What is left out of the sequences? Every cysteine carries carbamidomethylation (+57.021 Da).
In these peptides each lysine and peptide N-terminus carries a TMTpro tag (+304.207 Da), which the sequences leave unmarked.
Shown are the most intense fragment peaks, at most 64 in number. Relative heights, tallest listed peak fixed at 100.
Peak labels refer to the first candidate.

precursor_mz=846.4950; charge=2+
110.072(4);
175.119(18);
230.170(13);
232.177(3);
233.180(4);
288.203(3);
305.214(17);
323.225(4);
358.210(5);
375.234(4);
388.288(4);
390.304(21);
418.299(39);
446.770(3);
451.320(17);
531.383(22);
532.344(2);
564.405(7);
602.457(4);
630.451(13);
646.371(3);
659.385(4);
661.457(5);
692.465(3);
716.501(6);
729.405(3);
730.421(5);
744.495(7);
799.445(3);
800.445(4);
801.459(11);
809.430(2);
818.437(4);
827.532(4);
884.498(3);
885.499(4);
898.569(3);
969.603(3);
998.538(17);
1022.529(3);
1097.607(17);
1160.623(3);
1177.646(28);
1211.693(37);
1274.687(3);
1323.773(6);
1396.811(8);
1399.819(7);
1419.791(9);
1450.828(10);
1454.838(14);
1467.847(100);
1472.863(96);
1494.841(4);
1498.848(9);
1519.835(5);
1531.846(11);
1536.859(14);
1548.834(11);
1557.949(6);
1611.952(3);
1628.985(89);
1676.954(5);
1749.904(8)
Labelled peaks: 175.119 y1; 288.203 y2; 375.234 y3; 659.385 y6; 730.421 y7; 801.459 y8; 1274.687 y12; 418.299 b1; 531.383 b2; 630.451 b3; 744.495 b4; 358.210 y3-NH3; 884.498 y9-CH4SO; 998.538 y10-CH4SO; 1097.607 y11-CH4SO; 827.532 b5-CH4SO; 898.569 b6-CH4SO; 969.603 b7-CH4SO; 390.304 a1; 602.457 a3; 716.501 a4; 305.214 tag ion
Plausible peptides: {"ILVNM(+15.99)AAGQVSIR": "99%"}
Mods: oxidation on M5 | Chemical formula: C67[13C]7H131N19[15N]2O21S | Theoretical neutral mass: 1690.9725 Da | Mass error: +1.8 ppm | Bond coverage: 10 of 12 | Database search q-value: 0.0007 | Protein: 3-oxoacyl-[acyl-carrier-protein] synthase, mitochondrial (OXSM, Q9NWU1) | Order taken from the database: G8-V10

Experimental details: Sample: Homo sapiens. Protein digestion was performed with trypsin. Instrument | Q Exactive HF-X. Fragment peaks have been charge-reduced to 1+ wherever their charge could be determined.